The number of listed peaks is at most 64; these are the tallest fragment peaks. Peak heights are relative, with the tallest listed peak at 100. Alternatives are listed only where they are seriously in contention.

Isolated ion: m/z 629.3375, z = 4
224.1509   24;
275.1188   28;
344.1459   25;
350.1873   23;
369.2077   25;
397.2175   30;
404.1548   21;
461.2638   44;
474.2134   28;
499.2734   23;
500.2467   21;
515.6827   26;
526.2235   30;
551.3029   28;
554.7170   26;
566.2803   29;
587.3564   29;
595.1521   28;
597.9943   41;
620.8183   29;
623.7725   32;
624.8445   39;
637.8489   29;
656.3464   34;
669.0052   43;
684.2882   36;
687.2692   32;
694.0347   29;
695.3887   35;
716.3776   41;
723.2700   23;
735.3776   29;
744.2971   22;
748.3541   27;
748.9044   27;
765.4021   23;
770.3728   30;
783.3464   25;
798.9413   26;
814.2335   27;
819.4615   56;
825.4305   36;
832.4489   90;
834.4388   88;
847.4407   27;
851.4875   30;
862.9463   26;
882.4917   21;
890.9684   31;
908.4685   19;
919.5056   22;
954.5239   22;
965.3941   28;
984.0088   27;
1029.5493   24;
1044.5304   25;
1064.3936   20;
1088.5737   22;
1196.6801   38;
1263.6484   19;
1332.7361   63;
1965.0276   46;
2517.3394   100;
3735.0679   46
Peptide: HIGIEPSLATYHHIIHLFYPR
Match confidence: very likely, 90%
Other possibilities: -
PTMs: none | Formula: C120H176N32O28 | Calculated monoisotopic mass: 2513.3332 Da | Backbone bonds with an ion: 9 of 20 | Source protein: Small ribosomal subunit protein mS39 (Ptcd3, Q14C51) | Taxon: Mus musculus | Measured neutral mass: 2513.321 Da | Order not shown by the fragments: H1-E5, P6-S7, H12-I15, L17-F18, Y19-R21
Peak assignments:
499.2734  y11^3
624.8445  prec-18^4
694.0347  b18^3
695.3887  y5
716.3776  b7-18
798.9413  y12^2
825.4305  y13-18^2
832.4489  y6
834.4388  y13^2
890.9684  y14^2
1332.7361  y10
1965.0276  y16

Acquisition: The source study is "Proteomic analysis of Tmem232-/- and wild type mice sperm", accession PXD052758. The sample analysed here came from Mus musculus. Sample conditions: material: sperm from caudal epididymis; time: 8 weeks old; multiplexed genotypes: Tmem232 knockout and wild type. Proteolysis was carried out with trypsin. Note that the instrument was timsTOF Pro. Fragment m/z values are singly charged equivalents where a charge could be assigned, and as recorded otherwise.